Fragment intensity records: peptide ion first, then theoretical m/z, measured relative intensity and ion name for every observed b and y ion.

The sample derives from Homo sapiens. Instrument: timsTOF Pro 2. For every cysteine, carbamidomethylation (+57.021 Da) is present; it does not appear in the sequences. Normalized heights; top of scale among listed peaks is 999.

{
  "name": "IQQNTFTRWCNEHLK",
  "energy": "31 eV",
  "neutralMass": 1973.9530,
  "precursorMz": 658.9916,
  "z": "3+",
  "mz_values": [242.150, 260.197, 370.208, 397.256, 484.251, 493.729, 526.298, 571.780, 585.299, 588.301, 622.304, 640.341, 695.838, 746.362, 800.372, 803.383, 833.415, 858.389, 867.412, 914.931, 931.442, 986.451, 1142.552, 1335.626, 1578.712],
  "intensity_values": [134, 49, 86, 28, 35, 49, 51, 81, 61, 16, 149, 52, 56, 97, 28, 311, 29, 57, 999, 57, 271, 36, 14, 18, 11],
  "ion": ["b2", "y2", "b3", "y3", "b4", "y7++", "y4", "y8++", "b5", "b9++", "y9++", "y5", "y10++", "y11++", "y6", "y12++", "b7", "b13++", "y13++", "b14++", "y14++", "y7", "y8", "b10", "b12"]
}

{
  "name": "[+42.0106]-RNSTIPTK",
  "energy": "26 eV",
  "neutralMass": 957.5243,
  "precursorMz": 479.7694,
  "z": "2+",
  "mz_values": [248.160, 345.213, 400.194, 458.297, 501.242, 614.326, 812.426],
  "intensity_values": [479, 326, 194, 384, 776, 999, 425],
  "ion": ["y2", "y3", "b3", "y4", "b4", "b5", "b7"]
}

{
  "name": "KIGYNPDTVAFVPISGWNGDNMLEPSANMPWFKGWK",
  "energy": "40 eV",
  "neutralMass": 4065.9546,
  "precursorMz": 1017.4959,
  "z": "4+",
  "mz_values": [390.214, 462.271, 530.277, 576.314, 597.300, 603.811, 653.346, 701.872, 788.394, 851.456, 889.441, 923.480, 968.466, 980.502, 988.510, 1054.490, 1059.547, 1066.526, 1079.550, 1111.511, 1204.551, 1206.615, 1233.062, 1276.578, 1305.684, 1333.120, 1381.646, 1431.181, 1448.714, 1504.715],
  "intensity_values": [238, 232, 383, 106, 257, 323, 525, 356, 232, 181, 392, 91, 299, 296, 293, 229, 163, 266, 226, 247, 302, 205, 278, 263, 323, 302, 999, 263, 172, 290],
  "ion": ["y3", "b4", "b10++", "b5", "y9++", "b11++", "b12++", "b13++", "b7", "y6", "b8", "b17++", "y16++", "b18++", "b9", "y18++", "b10", "b20++", "y8", "y19++", "y20++", "b11", "y21++", "y22++", "b12", "y23++", "y24++", "y25++", "y12", "y26++"]
}